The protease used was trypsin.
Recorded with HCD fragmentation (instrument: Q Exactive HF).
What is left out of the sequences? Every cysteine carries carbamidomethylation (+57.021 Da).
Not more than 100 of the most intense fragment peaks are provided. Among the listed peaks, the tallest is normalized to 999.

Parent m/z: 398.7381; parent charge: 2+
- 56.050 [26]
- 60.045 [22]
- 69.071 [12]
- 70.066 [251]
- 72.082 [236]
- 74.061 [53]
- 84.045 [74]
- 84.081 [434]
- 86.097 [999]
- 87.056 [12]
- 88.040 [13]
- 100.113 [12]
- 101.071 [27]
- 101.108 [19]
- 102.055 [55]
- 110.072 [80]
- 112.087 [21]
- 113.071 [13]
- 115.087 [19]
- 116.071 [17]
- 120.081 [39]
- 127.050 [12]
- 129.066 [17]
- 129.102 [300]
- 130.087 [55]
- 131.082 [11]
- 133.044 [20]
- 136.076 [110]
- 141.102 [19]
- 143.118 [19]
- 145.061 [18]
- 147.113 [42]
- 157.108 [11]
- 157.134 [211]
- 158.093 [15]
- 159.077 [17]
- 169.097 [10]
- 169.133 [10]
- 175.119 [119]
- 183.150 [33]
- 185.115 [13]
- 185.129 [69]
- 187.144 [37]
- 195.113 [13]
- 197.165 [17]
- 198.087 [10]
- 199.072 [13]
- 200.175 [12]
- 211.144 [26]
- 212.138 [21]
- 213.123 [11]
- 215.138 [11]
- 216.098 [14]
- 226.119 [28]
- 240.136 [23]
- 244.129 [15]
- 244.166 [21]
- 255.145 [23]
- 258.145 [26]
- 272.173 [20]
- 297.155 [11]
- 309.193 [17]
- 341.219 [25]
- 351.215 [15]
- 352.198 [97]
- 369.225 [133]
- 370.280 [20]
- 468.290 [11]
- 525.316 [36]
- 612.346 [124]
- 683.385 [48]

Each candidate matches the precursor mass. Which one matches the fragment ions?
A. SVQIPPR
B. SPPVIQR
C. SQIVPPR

Candidate C: SQIVPPR. Ion matches (b and y): 3 for A, 1 for B and 5 for C.

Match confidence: 95%
Identified fragments: 175.119 [y1] | 272.173 [y2] | 369.225 [y3] | 468.290 [y4] | 216.098 [b2] | 157.108 [y1-H2O] | 158.093 [y1-NH3] | 255.145 [y2-NH3] | 351.215 [y3-H2O] | 352.198 [y3-NH3] | 198.087 [b2-H2O] | 199.072 [b2-NH3] | 60.045 [a1] | 195.113 [int(PP)] | 341.219 [int(QIV)] | 70.066 [P immonium] | 72.082 [V immonium] | 84.045 [Q-NH3 immonium] | 86.097 [L/I immonium] | 101.071 [Q immonium] | 112.087 [R-NH3 immonium]